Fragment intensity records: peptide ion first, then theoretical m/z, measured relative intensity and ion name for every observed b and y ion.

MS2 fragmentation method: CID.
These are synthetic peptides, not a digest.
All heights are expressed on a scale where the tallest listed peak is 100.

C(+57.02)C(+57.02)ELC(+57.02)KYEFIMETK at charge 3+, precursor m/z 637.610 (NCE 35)
  189.105[1] <y3^2>
  248.160[31] <y2>
  254.625[1] <y4^2>
  311.167[3] <y5^2>
  321.069[14] <b2>
  377.203[9] <y3>
  384.702[4] <y6^2>
  426.164[3] <b6^2>
  449.223[3] <y7^2>
  450.111[20] <b3>
  507.696[19] <b7^2>
  508.244[57] <y4>
  530.755[13] <y8^2>
  563.195[33] <b4>
  572.217[43] <b8^2>
  594.802[25] <y9^2>
  621.328[62] <y5>
  645.751[5] <b9^2>
  674.817[40] <y10^2>
  702.293[18] <b10^2>
  723.226[26] <b5>
  731.359[39] <y11^2>
  767.813[6] <b11^2>
  768.396[100] <y6>
  795.881[84] <y12^2>
  832.335[14] <b12^2>
  851.321[18] <b6>
  875.896[10] <y13^2>
  882.859[4] <b13^2>
  897.439[46] <y7>
  1014.384[6] <b7>
  1060.502[21] <y8>
  1143.427[6] <b8>
  1188.597[2] <y9>
  1290.495[4] <b9>
  1403.579[3] <b10>
  1534.620[1] <b11>

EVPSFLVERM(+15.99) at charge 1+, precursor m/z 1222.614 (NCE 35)
  413.203[1] <b4>
  451.197[2] <y3>
  550.265[1] <y4>
  560.271[1] <b5>
  663.349[2] <y5>
  673.356[19] <b6>
  772.424[13] <b7>
  810.418[3] <y6>
  897.450[2] <y7>
  901.467[6] <b8>
  994.503[13] <y8>
  1057.568[100] <b9>
  1093.571[81] <y9>

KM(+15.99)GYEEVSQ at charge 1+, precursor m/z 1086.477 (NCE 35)
  333.159[1] <b3>
  333.177[1] <y3>
  462.219[2] <y4>
  496.222[3] <b4>
  591.262[2] <y5>
  625.265[10] <b5>
  754.308[23] <b6>
  754.325[23] <y6>
  811.347[10] <y7>
  853.376[100] <b7>
  940.408[60] <b8>
  958.382[23] <y8>

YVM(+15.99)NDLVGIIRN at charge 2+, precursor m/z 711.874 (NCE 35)
  263.139[3] <b2>
  289.162[13] <y2>
  402.246[52] <y3>
  410.174[9] <b3>
  450.269[1] <y8^2>
  507.291[1] <y9^2>
  515.330[14] <y4>
  524.217[3] <b4>
  572.352[100] <y5>
  580.808[18] <y10^2>
  630.342[3] <y11^2>
  639.244[12] <b5>
  645.847[53] <b11^2>
  671.420[38] <y6>
  752.328[14] <b6>
  784.504[20] <y7>
  851.397[29] <b7>
  899.531[9] <y8>
  908.418[6] <b8>
  1013.574[21] <y9>
  1021.502[34] <b9>
  1134.586[13] <b10>
  1160.609[15] <y10>
  1259.678[1] <y11>
  1290.688[1] <b11>

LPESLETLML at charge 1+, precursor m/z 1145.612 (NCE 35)
  340.187[1] <b3>
  427.219[4] <b4>
  540.303[11] <b5>
  669.345[9] <b6>
  770.393[45] <b7>
  806.433[3] <y7>
  883.477[65] <b8>
  935.475[1] <y8>
  1014.518[100] <b9>
  1032.528[17] <y9>

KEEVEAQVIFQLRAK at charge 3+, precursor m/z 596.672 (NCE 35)
  194.097[1] <b3^2>
  218.150[1] <y2>
  244.171[1] <y4^2>
  258.145[1] <b2>
  308.153[1] <b5^2>
  308.200[1] <y5^2>
  343.671[1] <b6^2>
  374.251[4] <y3>
  381.735[7] <y6^2>
  387.187[1] <b3>
  407.701[2] <b7^2>
  438.277[6] <y7^2>
  457.235[4] <b8^2>
  486.256[2] <b4>
  487.335[12] <y4>
  487.811[12] <y8^2>
  513.777[2] <b9^2>
  551.840[1] <y9^2>
  587.359[9] <y10^2>
  615.298[16] <b5>
  615.394[16] <y5>
  651.880[5] <y11^2>
  686.336[4] <b6>
  701.414[13] <y12^2>
  707.882[1] <b12^2>
  762.462[33] <y6>
  765.936[44] <y13^2>
  785.933[6] <b13^2>
  814.394[13] <b7>
  830.457[100] <y14^2>
  875.546[12] <y7>
  913.463[14] <b8>
  974.615[4] <y8>
  1026.547[4] <b9>
  1102.673[1] <y9>
  1173.615[1] <b10>
  1173.710[1] <y10>
  1301.674[1] <b11>
  1302.753[1] <y11>
  1401.821[1] <y12>
  1414.758[1] <b12>
  1530.864[1] <y13>

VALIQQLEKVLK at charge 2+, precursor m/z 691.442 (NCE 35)
  260.197[19] <y2>
  284.197[36] <b3>
  359.265[16] <y3>
  365.247[1] <y6^2>
  397.281[12] <b4>
  429.276[1] <y7^2>
  487.360[47] <y4>
  493.306[8] <y8^2>
  512.313[19] <b9^2>
  525.340[12] <b5>
  549.848[44] <y9^2>
  561.848[5] <b10^2>
  606.390[99] <y10^2>
  616.403[28] <y5>
  618.390[1] <b11^2>
  641.908[39] <y11^2>
  653.398[15] <b6>
  729.487[31] <y6>
  766.482[17] <b7>
  857.545[47] <y7>
  895.525[50] <b8>
  985.604[100] <y8>
  1023.620[22] <b9>
  1098.688[35] <y9>
  1122.688[70] <b10>
  1211.772[8] <y10>
  1235.772[54] <b11>
  1282.809[1] <y11>

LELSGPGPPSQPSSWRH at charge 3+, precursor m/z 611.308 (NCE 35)
  243.134[14] <b2>
  249.632[1] <y3^2>
  293.148[1] <y4^2>
  312.178[1] <y2>
  336.664[1] <y5^2>
  356.218[6] <b3>
  385.191[9] <y6^2>
  443.250[5] <b4>
  449.220[1] <y7^2>
  492.736[1] <y8^2>
  498.257[1] <y3>
  500.271[7] <b5>
  541.262[2] <y9^2>
  585.289[2] <y4>
  589.789[14] <y10^2>
  597.324[1] <b6>
  618.299[2] <y11^2>
  654.346[2] <b7>
  666.826[66] <y12^2>
  672.321[1] <y5>
  695.337[46] <y13^2>
  738.853[61] <y14^2>
  751.398[1] <b8>
  769.374[12] <y6>
  795.395[100] <y15^2>
  838.923[2] <b16^2>
  848.451[1] <b9>
  859.916[6] <y16^2>
  897.433[1] <y7>
  935.483[1] <b10>
  984.465[1] <y8>
  1063.542[2] <b11>
  1081.517[1] <y9>
  1160.595[1] <b12>
  1178.570[1] <y10>
  1235.592[1] <y11>
  1247.627[1] <b13>
  1332.644[1] <y12>
  1334.659[1] <b14>
  1520.738[1] <b15>

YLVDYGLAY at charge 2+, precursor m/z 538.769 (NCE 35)
  182.081[93] <y1>
  253.118[29] <y2>
  277.155[9] <b2>
  366.202[13] <y3>
  376.223[17] <b3>
  423.224[35] <y4>
  491.250[21] <b4>
  586.287[17] <y5>
  654.313[35] <b5>
  701.314[12] <y6>
  711.335[6] <b6>
  800.383[3] <y7>
  824.419[36] <b7>
  895.456[100] <b8>
  913.467[4] <y8>

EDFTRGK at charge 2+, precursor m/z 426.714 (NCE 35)
  147.113[48] <y1>
  204.134[4] <y2>
  231.145[7] <y4^2>
  245.077[36] <b2>
  304.679[25] <y5^2>
  325.151[58] <b5^2>
  353.661[51] <b6^2>
  360.235[31] <y3>
  392.145[34] <b3>
  461.283[29] <y4>
  493.193[74] <b4>
  608.352[100] <y5>
  649.294[11] <b5>
  706.315[69] <b6>
  723.378[41] <y6>

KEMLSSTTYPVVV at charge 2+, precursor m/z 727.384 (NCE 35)
  217.155[5] <y2>
  258.145[2] <b2>
  316.223[2] <y3>
  389.185[3] <b3>
  389.194[3] <b7^2>
  413.276[33] <y4>
  439.718[1] <b8^2>
  502.269[9] <b4>
  521.250[3] <b9^2>
  569.776[9] <b10^2>
  576.339[16] <y5>
  589.301[12] <b5>
  619.310[32] <b11^2>
  668.844[100] <b12^2>
  676.333[13] <b6>
  677.387[23] <y6>
  777.381[8] <b7>
  778.435[5] <y7>
  865.467[6] <y8>
  878.429[10] <b8>
  952.499[10] <y9>
  1041.492[66] <b9>
  1065.583[3] <y10>
  1138.545[2] <b10>
  1196.623[1] <y11>
  1237.613[31] <b11>
  1325.666[1] <y12>
  1336.682[2] <b12>